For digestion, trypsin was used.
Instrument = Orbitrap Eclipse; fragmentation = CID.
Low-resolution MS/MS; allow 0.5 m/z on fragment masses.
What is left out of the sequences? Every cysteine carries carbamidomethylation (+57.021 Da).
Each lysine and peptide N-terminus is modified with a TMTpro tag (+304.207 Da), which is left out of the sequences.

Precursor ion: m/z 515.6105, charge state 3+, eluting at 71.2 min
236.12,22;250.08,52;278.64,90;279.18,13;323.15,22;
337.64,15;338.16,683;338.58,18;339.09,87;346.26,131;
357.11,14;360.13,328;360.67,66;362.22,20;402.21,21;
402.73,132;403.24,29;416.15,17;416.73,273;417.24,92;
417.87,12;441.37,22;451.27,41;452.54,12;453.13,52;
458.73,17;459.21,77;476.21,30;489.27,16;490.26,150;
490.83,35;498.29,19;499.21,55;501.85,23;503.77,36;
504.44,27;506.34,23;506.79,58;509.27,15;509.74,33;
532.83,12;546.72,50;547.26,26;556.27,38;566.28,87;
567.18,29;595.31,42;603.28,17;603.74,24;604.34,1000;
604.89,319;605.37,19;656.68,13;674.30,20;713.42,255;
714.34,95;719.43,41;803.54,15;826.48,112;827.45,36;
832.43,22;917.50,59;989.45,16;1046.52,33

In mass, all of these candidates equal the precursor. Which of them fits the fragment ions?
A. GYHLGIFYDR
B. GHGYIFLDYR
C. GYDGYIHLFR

Candidate B.

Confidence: 0.99
Fragment matches:
604.34: b8²⁺
338.16: y2
360.13: b4²⁺
416.73: b5²⁺
713.42: y5
490.26: b6²⁺
826.48: y6
714.34: y5 M+1
278.64: b3²⁺
566.28: y4
499.21: b2
453.13: y3
546.72: b7²⁺
719.43: b4
556.27: b3
827.45: y6 M+1
1046.52: y8
567.18: y4 M+1
832.43: b5
362.22: b1
989.45: y7